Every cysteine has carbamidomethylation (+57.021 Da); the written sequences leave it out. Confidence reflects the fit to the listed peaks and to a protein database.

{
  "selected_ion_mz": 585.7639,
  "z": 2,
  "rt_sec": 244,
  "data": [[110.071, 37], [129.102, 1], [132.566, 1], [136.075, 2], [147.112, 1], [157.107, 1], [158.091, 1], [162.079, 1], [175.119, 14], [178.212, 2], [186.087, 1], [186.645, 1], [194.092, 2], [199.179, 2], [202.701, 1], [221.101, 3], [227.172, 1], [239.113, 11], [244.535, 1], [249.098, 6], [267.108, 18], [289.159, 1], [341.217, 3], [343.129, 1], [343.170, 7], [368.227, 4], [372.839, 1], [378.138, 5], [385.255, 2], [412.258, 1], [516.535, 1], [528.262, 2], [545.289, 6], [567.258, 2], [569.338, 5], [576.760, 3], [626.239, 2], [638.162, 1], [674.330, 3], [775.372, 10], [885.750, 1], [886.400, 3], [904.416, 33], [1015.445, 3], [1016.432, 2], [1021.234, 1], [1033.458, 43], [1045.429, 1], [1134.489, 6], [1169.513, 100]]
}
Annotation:
175.12  y1 +R
385.26  y3 +PL
545.29  y4 +C
674.33  y5 +E
775.37  y6 +T
904.42  y7 +E
1033.46  y8 +E
267.11  b2 +HE
626.24  b5 +ETE
157.11  y1-H2O
158.09  y1-NH3
368.23  y3-NH3
528.26  y4-NH3
886.40  y7-H2O
1015.45  y8-H2O
1016.43  y8-NH3
249.10  b2-H2O
378.14  b3-H2O
239.11  a2
576.76  p-H2O^2
110.07  immonium H
Peptide candidates:
- HEETECPLR | 99%
Modifications: only the fixed ones
Molecular formula: C47H75N15O18S
Precursor mass error: -0.2 ppm
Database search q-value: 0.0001
Neutral mass: 1169.513 Da
Stretches of unproven order: P7-L8

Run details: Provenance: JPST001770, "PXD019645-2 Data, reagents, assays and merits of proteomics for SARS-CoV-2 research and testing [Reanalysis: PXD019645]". Enzymatic digestion was performed using trypsin. Which instrument? Orbitrap Fusion Lumos.